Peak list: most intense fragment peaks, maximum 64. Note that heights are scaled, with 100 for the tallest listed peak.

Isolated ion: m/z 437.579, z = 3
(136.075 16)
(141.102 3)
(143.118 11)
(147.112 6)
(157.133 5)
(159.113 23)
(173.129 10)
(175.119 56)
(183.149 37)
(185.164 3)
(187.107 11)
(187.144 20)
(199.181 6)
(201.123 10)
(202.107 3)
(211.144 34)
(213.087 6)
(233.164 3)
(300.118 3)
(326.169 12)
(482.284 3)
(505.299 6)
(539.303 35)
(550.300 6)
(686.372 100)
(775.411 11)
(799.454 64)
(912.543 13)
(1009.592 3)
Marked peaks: {"y1 +R": 175.119, "y4 +HAV": 482.284, "y5 +G": 539.303, "y6 +F": 686.372, "y7 +I": 799.454, "y8 +I": 912.543, "y9 +P": 1009.592, "y9^2": 505.299, "b2 +VS": 187.107, "a2": 159.113, "internal PI-CO": 183.149, "internal PI": 211.144, "internal DP": 213.087, "internal SDP": 300.118, "internal DPI": 326.169}
Assignment: VSDPIIFGHAVR (70%) / VSDPLIFGHAVR (30%)
Measured neutral mass: 1309.715 Da

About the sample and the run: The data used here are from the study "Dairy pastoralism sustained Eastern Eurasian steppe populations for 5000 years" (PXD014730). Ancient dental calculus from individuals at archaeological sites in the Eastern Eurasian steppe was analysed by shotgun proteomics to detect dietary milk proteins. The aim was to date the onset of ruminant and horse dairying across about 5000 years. Conditions of this sample: organism: Homo sapiens (ancient); material: dental calculus; extract: demineralized, SP3 protein extraction. The digesting enzyme was trypsin. The spectra were recorded on Q Exactive.